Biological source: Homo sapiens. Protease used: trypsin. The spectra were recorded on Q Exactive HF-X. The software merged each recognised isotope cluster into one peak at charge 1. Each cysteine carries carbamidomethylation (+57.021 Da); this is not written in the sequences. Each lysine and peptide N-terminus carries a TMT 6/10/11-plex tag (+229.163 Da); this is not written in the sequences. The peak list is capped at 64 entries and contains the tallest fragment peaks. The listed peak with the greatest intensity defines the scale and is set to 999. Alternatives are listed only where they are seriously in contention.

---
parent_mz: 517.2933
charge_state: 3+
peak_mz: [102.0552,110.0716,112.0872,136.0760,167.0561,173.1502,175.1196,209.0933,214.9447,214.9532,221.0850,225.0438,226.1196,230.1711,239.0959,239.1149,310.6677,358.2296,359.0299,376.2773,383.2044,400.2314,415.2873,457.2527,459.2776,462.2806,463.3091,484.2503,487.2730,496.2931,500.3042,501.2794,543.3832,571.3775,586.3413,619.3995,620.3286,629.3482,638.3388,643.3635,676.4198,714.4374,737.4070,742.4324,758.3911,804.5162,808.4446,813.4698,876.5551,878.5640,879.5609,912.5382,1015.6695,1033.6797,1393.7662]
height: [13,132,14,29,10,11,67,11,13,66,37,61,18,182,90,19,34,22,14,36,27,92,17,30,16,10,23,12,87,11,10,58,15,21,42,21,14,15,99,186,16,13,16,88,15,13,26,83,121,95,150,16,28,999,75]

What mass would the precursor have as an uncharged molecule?
Computed: 1548.858 Da. Method: (m/z − 1.00728) × 3.

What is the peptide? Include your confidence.
  QEVGVAVHTPQR, secure, 99%

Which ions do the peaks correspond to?
y_1: 175.12
y_3: 400.23
y_4: 501.28
y_5: 638.34
y_6: 737.41
y_7: 808.44
b_1: 358.23
b_2: 487.27
b_3: 586.34
b_4: 643.36
b_5: 742.43
b_6: 813.47
b_7: 912.54
y_3-NH3: 383.20
y_4-NH3: 484.25
y_5-H2O: 620.33
y_5-H2O++: 310.67
a_2: 459.28
a_5: 714.44
immonium E: 102.06
immonium H: 110.07
immonium R-NH3: 112.09
tag ion: 230.17

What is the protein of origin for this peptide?
Laminin subunit alpha-5 (LAMA5, O15230), residues 1122 to 1133.